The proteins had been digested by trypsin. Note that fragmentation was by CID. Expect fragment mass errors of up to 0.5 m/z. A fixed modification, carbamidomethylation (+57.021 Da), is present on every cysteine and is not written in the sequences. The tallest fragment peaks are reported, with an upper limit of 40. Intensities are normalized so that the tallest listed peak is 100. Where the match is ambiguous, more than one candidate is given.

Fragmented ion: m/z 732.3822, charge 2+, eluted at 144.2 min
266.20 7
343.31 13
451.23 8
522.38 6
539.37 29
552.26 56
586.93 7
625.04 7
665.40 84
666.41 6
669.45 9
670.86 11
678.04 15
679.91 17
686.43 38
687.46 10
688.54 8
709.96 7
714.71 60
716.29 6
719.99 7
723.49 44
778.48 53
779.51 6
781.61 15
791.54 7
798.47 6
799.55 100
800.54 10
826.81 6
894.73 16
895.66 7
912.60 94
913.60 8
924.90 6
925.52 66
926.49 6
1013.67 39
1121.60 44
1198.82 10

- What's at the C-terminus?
  That is serine (S).

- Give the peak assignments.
  y2 = 266.20 | y4 = 451.23 | y5 = 552.26 | y6 = 665.40 | y7 = 778.48 | y8 = 925.52 | y10 = 1121.60 | b3 = 343.31 | b5 = 539.37 | b6 = 686.43 | b7 = 799.55 | b8 = 912.60 | b9 = 1013.67 | b11 = 1198.82 | b5-NH3 = 522.38 | b6-NH3 = 669.45 | b7-H2O = 781.61 | b8-H2O = 894.73 | p-H2O^2 = 723.49 | y6 13C = 666.41 | b6 13C = 687.46 | y7 13C = 779.51 | b7 13C = 800.54 | b8 13C = 913.60 | y8 13C = 926.49

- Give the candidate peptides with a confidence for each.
  QLTPVFLLTGQCS [0.99]

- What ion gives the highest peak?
  Ion b7 is the peak at m/z 799.55: the first 7 residues (QLTPVFL), charge 1+.

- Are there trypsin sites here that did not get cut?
  Zero missed sites.

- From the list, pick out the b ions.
  b3, b5, b6, b7, b8, b9 and b11.